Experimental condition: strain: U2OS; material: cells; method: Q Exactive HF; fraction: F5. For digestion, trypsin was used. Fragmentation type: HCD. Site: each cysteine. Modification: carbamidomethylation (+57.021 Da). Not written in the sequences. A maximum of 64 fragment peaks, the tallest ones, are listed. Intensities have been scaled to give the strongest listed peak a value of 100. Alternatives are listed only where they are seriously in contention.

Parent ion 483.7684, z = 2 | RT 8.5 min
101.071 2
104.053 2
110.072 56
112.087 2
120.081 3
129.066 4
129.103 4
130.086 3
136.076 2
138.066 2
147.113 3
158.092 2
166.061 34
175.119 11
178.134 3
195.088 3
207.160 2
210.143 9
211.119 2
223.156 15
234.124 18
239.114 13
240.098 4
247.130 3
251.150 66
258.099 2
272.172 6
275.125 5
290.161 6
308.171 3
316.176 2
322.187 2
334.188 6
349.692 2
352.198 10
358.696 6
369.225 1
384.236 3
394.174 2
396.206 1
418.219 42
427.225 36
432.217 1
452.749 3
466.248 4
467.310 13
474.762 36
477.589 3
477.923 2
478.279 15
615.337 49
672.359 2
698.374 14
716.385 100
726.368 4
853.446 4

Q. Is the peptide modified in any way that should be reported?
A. Modifications to report: none.

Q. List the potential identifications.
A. IHTHGVFR
Reliability: 99%

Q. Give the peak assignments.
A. y1 175.119 | y2 322.187 | y4 478.279 | y5 615.337 | y5²⁺ 308.171 | y6 716.385 | y6²⁺ 358.696 | y7 853.446 | y7²⁺ 427.225 | b2 251.150 | b3 352.198 | y1-NH3 158.092 | y6-H2O 698.374 | y6-H2O²⁺ 349.692 | y7-H2O²⁺ 418.219 | b3-H2O 334.188 | a2 223.156 | p-H2O²⁺ 474.762 | internal HG 195.088 | internal HT-CO 211.119 | internal HT 239.114 | H immonium 110.072 | R-NH3 immonium 112.087 | F immonium 120.081

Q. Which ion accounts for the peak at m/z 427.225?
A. The ion y7²⁺ accounts for m/z 427.225: the last 7 residues (HTHGVFR), charge 2+.

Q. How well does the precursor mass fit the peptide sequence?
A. The calculated m/z equals 483.7670; accordingly, the error equals +2.8 ppm.